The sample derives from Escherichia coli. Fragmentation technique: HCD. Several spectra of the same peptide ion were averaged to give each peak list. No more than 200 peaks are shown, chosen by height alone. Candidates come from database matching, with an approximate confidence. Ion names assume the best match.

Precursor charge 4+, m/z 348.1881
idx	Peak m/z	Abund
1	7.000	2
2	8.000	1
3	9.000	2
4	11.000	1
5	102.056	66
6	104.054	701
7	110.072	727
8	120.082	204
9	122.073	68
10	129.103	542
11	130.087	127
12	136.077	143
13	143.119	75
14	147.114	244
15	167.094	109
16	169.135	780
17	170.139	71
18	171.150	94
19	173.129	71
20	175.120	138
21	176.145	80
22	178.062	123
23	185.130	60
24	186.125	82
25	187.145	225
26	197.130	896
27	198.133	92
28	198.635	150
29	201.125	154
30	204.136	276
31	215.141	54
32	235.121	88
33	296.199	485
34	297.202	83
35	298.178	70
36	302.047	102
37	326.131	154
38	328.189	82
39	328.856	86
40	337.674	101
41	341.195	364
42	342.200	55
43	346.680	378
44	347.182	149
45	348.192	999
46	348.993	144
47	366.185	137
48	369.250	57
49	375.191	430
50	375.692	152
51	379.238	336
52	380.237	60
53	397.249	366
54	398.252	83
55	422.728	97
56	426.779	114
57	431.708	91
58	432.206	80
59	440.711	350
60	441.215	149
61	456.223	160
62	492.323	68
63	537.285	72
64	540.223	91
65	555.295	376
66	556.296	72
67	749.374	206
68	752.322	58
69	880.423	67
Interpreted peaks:
104.054 → immonium M
110.072 → immonium H
129.103 → y1-18
130.087 → y1-17
147.114 → y1
169.135 → a2
170.139 → a2 isotope
173.129 → int. VT-28
186.125 → y2-18
187.145 → int. TI-28
197.130 → b2
198.133 → b2 isotope
201.125 → int. VT
204.136 → y2
215.141 → int. TI
296.199 → b3
297.202 → b3 isotope
326.131 → int. MGH
337.674 → y6-18^2+
341.195 → y3
342.200 → y3 isotope
348.192 → p^4+
366.185 → y7-18^2+
369.250 → a4
375.191 → y7^2+
375.692 → y7^2+ isotope
379.238 → b4-18
380.237 → b4-18 isotope
397.249 → b4
398.252 → b4 isotope
431.708 → y8-18^2+
432.206 → y8-18^2+ isotope
440.711 → y8^2+
441.215 → y8^2+ isotope
456.223 → y4
492.323 → b5-18
537.285 → y5-18
555.295 → y5
556.296 → y5 isotope
749.374 → y7
880.423 → y8
Assignment: PVVTIMGHVDHGK
Certainty: 99%
Modified residues: none
Molecular formula: C61H100N18O17S
Matched intensity: 79%
Bond coverage: 10 of 12
Stretches of unproven order: P1-V2, G7-H8